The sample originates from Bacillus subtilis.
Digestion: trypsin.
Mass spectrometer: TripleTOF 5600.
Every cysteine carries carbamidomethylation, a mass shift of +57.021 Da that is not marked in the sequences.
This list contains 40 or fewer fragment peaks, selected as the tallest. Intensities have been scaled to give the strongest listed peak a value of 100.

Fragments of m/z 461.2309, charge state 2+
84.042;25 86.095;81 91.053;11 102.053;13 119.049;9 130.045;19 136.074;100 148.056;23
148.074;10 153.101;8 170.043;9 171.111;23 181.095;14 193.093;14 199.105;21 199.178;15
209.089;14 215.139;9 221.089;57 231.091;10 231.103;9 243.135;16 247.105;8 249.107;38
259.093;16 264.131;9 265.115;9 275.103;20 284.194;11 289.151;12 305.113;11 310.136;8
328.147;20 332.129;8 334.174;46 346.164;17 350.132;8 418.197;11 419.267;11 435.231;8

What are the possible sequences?
YGLIEPTE
How sure: high, 95%

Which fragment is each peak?
  86.095 imm. L/I
  136.074 imm. Y
  171.111 int GL
  215.139 int IE-CO
  221.089 b2
  243.135 int IE
  249.107 y2
  284.194 int GLI
  328.147 y3-H2O
  334.174 b3
  346.164 y3